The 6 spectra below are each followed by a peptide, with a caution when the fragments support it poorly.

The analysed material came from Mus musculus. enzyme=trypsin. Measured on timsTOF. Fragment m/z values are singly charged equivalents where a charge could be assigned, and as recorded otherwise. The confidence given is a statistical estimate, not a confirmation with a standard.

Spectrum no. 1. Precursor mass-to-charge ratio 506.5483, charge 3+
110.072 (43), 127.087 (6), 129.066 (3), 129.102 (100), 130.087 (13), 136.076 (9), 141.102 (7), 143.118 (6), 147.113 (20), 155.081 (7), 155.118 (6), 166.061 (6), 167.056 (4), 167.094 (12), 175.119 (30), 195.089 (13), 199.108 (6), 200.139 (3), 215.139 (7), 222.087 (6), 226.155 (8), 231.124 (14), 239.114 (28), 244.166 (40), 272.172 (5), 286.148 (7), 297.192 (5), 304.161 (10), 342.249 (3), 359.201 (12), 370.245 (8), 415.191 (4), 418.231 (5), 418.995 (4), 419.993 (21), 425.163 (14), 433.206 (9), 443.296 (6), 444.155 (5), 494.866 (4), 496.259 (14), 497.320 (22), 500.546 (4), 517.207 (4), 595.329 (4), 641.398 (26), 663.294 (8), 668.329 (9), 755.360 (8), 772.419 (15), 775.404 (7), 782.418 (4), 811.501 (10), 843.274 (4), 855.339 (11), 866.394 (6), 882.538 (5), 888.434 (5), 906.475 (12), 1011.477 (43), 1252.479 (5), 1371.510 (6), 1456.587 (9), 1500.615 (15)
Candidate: KHHLDGETEEER + a calcium ion in place of two protons (+37.947 Da) (site open)
How sure: 90%
Fragment matches:
ion	m/z
Imm-H	110.072
y1	175.119
y2-H2O	286.148
y2	304.161
y3-H2O	415.191
y3	433.206
y7++	444.155
precursor-H2O+++	500.546
y5	663.294
b7	855.339
y10	1252.479
y11-H2O	1371.510

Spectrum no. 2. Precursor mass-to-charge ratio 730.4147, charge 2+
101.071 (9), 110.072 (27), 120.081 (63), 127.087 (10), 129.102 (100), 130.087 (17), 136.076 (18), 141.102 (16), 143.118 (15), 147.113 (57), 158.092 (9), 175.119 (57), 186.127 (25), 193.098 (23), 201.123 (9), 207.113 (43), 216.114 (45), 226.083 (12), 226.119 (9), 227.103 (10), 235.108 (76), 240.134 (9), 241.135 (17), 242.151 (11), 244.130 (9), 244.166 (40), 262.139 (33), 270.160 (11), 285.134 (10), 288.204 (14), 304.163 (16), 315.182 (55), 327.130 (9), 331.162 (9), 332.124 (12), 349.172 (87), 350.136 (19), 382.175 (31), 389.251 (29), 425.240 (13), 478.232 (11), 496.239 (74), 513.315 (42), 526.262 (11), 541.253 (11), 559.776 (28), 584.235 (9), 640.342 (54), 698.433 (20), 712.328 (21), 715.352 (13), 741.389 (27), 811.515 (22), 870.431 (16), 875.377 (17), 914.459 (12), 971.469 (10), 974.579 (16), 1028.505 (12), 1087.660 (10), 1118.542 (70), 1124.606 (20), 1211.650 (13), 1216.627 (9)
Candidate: KEDLYLK[Carbamidomethyl]PIQR
How sure: 35%
Other possibilities: anything else (65%)
Fragment matches:
ion	m/z
Imm-Q	101.071
Imm-Y	136.076
y1-NH3	158.092
y1	175.119
b2-H2O	240.134
y4	513.315
y5	698.433
y6	811.515
y7	974.579
y8	1087.660

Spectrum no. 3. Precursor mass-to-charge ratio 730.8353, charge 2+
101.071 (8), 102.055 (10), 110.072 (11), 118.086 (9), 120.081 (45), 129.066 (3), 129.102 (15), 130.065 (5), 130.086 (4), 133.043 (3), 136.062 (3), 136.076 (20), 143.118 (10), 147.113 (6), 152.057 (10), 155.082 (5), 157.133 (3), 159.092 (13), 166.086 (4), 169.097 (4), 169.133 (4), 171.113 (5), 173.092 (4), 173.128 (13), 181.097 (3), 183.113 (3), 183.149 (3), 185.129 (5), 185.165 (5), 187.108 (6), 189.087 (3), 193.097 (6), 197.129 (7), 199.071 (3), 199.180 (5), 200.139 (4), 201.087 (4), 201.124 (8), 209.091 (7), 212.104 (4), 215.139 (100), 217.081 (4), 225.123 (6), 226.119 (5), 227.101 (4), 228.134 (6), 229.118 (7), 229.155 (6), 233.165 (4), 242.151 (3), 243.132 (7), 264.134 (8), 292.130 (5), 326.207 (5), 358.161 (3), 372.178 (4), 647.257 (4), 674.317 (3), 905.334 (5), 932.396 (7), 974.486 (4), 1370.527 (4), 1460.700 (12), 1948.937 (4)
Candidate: DTSEDVEELVEPV
How sure: 75%
Other possibilities: anything else (25%)
Fragment matches:
ion	m/z
Imm-E	102.055
y1	118.086
a2	189.087
y2-H2O	197.129
b2-H2O	199.071
y2	215.139
b2	217.081
internal VEE	358.161
internal EEL	372.178
b6	647.257
b8	905.334

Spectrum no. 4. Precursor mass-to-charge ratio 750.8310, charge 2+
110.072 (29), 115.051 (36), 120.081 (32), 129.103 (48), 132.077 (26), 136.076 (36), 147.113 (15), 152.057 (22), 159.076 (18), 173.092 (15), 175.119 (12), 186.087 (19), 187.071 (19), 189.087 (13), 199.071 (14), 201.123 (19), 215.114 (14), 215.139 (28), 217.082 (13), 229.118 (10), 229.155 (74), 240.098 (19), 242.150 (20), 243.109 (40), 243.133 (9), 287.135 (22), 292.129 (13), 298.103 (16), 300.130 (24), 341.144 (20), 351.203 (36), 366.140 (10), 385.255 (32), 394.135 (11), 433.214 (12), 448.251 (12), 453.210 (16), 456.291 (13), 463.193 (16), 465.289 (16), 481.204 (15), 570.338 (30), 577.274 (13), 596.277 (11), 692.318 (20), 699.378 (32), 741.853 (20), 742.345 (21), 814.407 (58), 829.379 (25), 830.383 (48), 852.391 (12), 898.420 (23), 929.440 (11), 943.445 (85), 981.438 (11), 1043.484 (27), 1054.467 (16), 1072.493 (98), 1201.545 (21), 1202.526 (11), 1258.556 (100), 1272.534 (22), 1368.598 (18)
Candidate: GGQGEEEDENARPL
How sure: 99%
Fragment matches:
ion	m/z
b2	115.051
internal GE-CO	159.076
internal GQ	186.087
internal GE	187.071
a3	215.114
y2	229.155
b3	243.109
b4	300.130
y3	385.255
y4	456.291
y5	570.338
y6	699.378
y7	814.407
y8	943.445
y9	1072.493
y10	1201.545
y11	1258.556
y12-H2O	1368.598

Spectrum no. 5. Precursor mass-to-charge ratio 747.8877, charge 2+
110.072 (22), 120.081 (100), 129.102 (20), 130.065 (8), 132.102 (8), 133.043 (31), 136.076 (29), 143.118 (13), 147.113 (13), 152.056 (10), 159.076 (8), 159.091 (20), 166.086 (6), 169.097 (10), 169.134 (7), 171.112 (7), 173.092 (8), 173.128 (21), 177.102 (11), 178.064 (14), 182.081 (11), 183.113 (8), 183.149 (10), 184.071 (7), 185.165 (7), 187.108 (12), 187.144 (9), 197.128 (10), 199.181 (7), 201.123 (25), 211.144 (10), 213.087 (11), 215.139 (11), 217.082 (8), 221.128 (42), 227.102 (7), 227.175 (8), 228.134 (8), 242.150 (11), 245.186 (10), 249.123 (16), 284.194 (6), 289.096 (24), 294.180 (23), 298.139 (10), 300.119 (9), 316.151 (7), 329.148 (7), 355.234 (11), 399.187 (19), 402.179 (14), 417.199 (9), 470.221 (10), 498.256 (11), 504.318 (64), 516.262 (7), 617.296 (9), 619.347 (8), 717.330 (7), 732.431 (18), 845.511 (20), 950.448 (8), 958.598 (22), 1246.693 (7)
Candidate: VSETVAFTDVNSIL
How sure: 95%
Fragment matches:
ion	m/z
Imm-F	120.081
y1	132.102
b2-H2O	169.097
b2	187.108
y2-H2O	227.175
y2	245.186
b3-H2O	298.139
b3	316.151
internal DVN	329.148
b4-H2O	399.187
b4	417.199
b5-H2O	498.256
b5	516.262
b9	950.448

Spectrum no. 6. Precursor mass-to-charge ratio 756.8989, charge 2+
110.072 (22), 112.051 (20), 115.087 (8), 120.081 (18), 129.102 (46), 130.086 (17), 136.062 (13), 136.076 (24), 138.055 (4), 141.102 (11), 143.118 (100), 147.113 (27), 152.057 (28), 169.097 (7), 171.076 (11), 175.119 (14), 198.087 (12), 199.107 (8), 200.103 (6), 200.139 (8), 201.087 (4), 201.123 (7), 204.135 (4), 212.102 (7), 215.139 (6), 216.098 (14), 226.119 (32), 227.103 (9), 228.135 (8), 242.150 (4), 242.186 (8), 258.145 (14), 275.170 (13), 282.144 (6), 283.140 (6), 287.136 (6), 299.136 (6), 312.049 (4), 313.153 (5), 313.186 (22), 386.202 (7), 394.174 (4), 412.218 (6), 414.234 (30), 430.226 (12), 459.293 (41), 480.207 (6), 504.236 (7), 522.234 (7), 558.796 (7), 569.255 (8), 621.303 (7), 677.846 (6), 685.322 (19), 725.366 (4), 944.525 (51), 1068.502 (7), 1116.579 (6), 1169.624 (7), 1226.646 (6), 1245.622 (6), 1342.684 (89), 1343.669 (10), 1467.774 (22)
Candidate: none found